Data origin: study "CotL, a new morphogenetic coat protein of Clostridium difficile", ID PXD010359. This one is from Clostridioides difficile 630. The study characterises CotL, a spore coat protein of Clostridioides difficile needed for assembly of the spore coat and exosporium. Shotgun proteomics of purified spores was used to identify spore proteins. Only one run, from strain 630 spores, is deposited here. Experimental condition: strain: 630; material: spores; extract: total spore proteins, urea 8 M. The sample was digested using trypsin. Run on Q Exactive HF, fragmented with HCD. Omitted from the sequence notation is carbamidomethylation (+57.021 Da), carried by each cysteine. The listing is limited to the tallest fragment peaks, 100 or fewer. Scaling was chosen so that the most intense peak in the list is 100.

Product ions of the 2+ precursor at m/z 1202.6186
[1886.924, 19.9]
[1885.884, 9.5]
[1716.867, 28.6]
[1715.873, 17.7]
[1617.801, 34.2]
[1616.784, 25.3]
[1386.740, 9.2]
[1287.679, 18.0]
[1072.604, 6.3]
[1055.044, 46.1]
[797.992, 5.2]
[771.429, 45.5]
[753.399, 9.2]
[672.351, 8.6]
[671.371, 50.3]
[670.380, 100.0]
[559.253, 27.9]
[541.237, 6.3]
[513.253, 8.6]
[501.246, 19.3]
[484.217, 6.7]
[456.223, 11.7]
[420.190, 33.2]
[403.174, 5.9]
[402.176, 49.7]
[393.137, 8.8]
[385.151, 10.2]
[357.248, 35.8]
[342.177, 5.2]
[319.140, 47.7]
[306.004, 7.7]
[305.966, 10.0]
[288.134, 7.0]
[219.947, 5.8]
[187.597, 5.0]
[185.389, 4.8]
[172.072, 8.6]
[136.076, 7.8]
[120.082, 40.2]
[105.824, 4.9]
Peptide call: NGFTVGIVDDVTNTSLTPSEPIK (0.99)
Chemical formula: C105H170N26O38
Explained intensity: 67%
Bonds covered: 11 of 22
Organism: Clostridioides difficile
Peak identities: F immonium = 120.08, b2 = 172.07, b3 = 319.14, y3 = 357.25, b4-H2O = 402.18, b4 = 420.19, b5-H2O = 501.25, b6-NH3 = 559.25, y6 = 670.38, y7 = 771.43, y10 = 1072.60, y12 = 1287.68, y13 = 1386.74, y15 = 1616.78, y15 13C = 1617.80, y16 = 1715.87, b17-H2O = 1716.87